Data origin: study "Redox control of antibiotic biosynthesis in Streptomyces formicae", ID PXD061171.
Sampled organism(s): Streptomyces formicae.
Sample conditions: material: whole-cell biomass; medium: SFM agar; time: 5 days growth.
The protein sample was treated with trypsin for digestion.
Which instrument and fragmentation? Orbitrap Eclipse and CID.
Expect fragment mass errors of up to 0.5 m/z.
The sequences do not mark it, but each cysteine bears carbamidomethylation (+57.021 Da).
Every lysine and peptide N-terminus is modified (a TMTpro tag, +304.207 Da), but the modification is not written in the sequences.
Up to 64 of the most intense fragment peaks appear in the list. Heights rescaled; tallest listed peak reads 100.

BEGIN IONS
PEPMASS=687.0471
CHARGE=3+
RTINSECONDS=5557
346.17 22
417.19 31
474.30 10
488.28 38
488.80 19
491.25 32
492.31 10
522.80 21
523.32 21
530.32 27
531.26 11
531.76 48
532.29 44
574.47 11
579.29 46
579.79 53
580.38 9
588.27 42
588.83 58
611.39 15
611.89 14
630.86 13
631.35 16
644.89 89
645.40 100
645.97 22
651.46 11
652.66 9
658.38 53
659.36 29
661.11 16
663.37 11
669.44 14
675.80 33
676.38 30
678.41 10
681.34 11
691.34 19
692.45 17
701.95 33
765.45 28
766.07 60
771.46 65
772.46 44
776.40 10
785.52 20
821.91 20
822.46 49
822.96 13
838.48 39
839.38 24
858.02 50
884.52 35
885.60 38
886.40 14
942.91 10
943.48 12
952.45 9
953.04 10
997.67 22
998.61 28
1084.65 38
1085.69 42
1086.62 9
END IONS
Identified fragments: 346.17: y3, 417.19: y4, 530.32: y5, 658.38: y6, 771.46: y7, 884.52: y8, 997.67: y9, 1084.65: y10, 611.39: y11²⁺, 491.25: b2, 691.34: b4, 838.48: b5, 488.28: b6²⁺, 531.76: b7²⁺, 588.27: b8²⁺, 644.89: b9²⁺, 765.45: b11²⁺, 821.91: b12²⁺, 943.48: b15²⁺, 663.37: a4, 681.34: precursor-H2O³⁺, 492.31: b2+i, 531.26: y5+i, 659.36: y6+i, 839.38: b5+i
First choice: ADAEFHSLLIQLAGNR 99%
Modified residues: only the fixed ones
Elemental formula: C85[13C]7H148N24[15N]2O27
Monoisotopic mass: 2058.1183 Da
Bonds covered: 12 of 15
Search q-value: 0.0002
Order not fixed by the main ion series: A1-D2, A3-E4, G14-N15